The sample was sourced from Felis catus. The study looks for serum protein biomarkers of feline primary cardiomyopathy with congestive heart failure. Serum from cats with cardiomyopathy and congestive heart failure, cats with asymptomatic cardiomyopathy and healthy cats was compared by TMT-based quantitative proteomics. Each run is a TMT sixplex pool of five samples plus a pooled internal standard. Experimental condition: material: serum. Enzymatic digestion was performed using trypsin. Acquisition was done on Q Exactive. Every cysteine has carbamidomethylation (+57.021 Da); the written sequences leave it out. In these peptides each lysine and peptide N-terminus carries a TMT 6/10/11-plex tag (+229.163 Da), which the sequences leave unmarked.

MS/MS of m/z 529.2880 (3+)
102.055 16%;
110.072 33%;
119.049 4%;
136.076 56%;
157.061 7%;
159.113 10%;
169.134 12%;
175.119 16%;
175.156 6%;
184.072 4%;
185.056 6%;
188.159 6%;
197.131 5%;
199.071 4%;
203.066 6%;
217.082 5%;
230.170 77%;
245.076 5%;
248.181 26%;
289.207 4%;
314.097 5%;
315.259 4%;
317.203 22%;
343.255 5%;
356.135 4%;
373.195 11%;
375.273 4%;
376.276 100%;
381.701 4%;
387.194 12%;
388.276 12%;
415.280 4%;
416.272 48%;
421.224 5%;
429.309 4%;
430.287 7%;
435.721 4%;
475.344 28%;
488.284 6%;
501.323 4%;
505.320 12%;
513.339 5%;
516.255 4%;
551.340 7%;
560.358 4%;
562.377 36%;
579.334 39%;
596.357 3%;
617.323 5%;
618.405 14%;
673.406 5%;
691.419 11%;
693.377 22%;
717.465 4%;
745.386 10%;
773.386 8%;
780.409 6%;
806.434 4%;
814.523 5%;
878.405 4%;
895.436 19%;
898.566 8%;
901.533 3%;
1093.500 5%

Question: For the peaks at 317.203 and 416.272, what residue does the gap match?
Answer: The interval measures 99.069 and matches valine (V), residue mass 99.068.

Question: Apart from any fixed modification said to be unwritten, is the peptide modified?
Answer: No, nothing to report.

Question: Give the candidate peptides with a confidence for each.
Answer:
- SVYNSDESVK: 99%

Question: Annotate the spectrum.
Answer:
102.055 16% [immonium E];
110.072 33% [none];
119.049 4% [none];
136.076 56% [immonium Y];
157.061 7% [none];
159.113 10% [none];
169.134 12% [none];
175.119 16% [none];
175.156 6% [none];
184.072 4% [none];
185.056 6% [int(SD-H2O)];
188.159 6% [none];
197.131 5% [none];
199.071 4% [int(ES-H2O)];
203.066 6% [int(SD)];
217.082 5% [int(ES)];
230.170 77% [intact tag];
245.076 5% [int(DE)];
248.181 26% [none];
289.207 4% [a1];
314.097 5% [none];
315.259 4% [none];
317.203 22% [b1];
343.255 5% [none];
356.135 4% [none];
373.195 11% [none];
375.273 4% [none];
376.276 100% [y1];
381.701 4% [none];
387.194 12% [none];
388.276 12% [a2];
415.280 4% [none];
416.272 48% [b2];
421.224 5% [none];
429.309 4% [none];
430.287 7% [none];
435.721 4% [none];
475.344 28% [y2];
488.284 6% [none];
501.323 4% [none];
505.320 12% [none];
513.339 5% [none];
516.255 4% [none];
551.340 7% [a3];
560.358 4% [none];
562.377 36% [y3];
579.334 39% [b3];
596.357 3% [none];
617.323 5% [none];
618.405 14% [none];
673.406 5% [y4-H2O];
691.419 11% [y4];
693.377 22% [b4];
717.465 4% [none];
745.386 10% [none];
773.386 8% [none];
780.409 6% [b5];
806.434 4% [none];
814.523 5% [none];
878.405 4% [b6-NH3];
895.436 19% [b6];
898.566 8% [none];
901.533 3% [none];
1093.500 5% [b8-H2O]